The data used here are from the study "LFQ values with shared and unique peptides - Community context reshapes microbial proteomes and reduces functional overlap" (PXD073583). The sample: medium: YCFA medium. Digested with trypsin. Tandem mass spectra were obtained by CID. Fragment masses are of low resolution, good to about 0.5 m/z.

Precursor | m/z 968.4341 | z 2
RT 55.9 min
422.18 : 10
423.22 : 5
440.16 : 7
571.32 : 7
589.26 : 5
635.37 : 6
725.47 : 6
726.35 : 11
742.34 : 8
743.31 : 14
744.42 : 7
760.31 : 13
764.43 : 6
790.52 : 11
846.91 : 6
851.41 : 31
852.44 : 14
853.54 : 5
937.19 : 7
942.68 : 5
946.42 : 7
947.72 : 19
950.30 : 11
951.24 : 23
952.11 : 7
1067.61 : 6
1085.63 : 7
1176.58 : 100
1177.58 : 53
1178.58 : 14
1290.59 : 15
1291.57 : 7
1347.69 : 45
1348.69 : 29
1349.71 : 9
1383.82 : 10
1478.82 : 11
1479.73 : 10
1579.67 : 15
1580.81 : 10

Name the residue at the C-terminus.
That is lysine (K).

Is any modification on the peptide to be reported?
The answer is no.

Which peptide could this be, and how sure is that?
ENITMGNPDISEEDMIK
How sure: very high, 99%

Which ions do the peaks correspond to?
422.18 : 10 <unassigned>
423.22 : 5 <unassigned>
440.16 : 7 <b4-H2O>
571.32 : 7 <b5-H2O>
589.26 : 5 <b5>
635.37 : 6 <y5>
725.47 : 6 <unassigned>
726.35 : 11 <unassigned>
742.34 : 8 <b7-H2O>
743.31 : 14 <b7-NH3>
744.42 : 7 <b7-NH3 iso1>
760.31 : 13 <b7>
764.43 : 6 <y6>
790.52 : 11 <y14++>
846.91 : 6 <y15++>
851.41 : 31 <y7>
852.44 : 14 <y7 iso1>
853.54 : 5 <unassigned>
937.19 : 7 <unassigned>
942.68 : 5 <unassigned>
946.42 : 7 <y8-H2O>
947.72 : 19 <unassigned>
950.30 : 11 <unassigned>
951.24 : 23 <unassigned>
952.11 : 7 <unassigned>
1067.61 : 6 <b10-H2O>
1085.63 : 7 <b10>
1176.58 : 100 <y10>
1177.58 : 53 <y10 iso1>
1178.58 : 14 <unassigned>
1290.59 : 15 <y11>
1291.57 : 7 <y11 iso1>
1347.69 : 45 <y12>
1348.69 : 29 <y12 iso1>
1349.71 : 9 <unassigned>
1383.82 : 10 <unassigned>
1478.82 : 11 <y13>
1479.73 : 10 <y13 iso1>
1579.67 : 15 <y14>
1580.81 : 10 <y14 iso1>

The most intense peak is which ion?
That peak, m/z 1176.58, is y10: the last 10 residues (PDISEEDMIK), charge 1+.

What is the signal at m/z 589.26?
The signal at m/z 589.26 corresponds to b5, namely the first 5 residues (ENITM), charge 1+.

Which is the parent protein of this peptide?
ATP-binding cassette, subfamily B (SAMN02745229_04035, A0A1M6G6A0, Butyrivibrio fibrisolvens), residues 439 to 455.

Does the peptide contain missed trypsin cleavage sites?
Missed sites: 0.